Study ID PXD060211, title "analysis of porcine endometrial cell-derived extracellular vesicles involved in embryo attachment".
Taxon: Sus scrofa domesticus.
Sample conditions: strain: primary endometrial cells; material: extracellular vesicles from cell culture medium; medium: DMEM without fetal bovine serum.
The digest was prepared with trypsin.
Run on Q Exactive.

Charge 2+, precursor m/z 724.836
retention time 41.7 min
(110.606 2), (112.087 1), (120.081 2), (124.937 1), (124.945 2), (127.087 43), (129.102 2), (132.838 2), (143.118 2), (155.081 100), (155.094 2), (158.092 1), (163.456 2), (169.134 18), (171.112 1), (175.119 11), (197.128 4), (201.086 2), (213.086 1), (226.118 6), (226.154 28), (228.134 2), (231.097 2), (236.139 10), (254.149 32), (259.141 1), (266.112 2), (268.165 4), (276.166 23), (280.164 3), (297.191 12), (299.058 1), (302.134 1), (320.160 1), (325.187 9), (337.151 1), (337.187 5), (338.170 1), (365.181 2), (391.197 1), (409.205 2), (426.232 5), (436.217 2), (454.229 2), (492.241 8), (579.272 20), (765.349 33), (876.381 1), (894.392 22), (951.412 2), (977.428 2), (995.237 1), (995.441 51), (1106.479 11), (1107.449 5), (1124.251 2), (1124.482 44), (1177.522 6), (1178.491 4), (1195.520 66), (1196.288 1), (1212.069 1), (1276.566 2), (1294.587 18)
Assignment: GPVAETEWSSETR (prob. 0.99)
Modifications: none
Molecular formula: C61H93N17O24
Theoretical neutral mass: 1447.6579 Da
Share of listed intensity explained: 91%
Bonds covered: 10 of 12
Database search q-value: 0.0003
Measured neutral mass: 1447.657 Da
Fragment ions:
112.087  R-NH3 immonium
127.087  a(2)
143.118  int VA-CO
155.081  b(2)
158.092  y(1)-NH3
169.134  int PV-CO
171.112  int VA
175.119  y(1)
197.128  int PV
201.086  int AE
213.086  int ET-H2O
226.154  a(3)
231.097  int ET
236.139  b(3)-H2O
254.149  b(3)
259.141  y(2)-NH3
268.165  int PVA
276.166  y(2)
297.191  a(4)
302.134  int AET
325.187  b(4)
426.232  a(5)
436.217  b(5)-H2O
454.229  b(5)
492.241  y(4)
579.272  y(5)
765.349  y(6)
876.381  y(7)-H2O
894.392  y(7)
977.428  y(8)-H2O
995.441  y(8)
1106.479  y(9)-H2O
1107.449  y(9)-NH3
1124.482  y(9)
1178.491  y(10)-NH3
1195.520  y(10)
1294.587  y(11)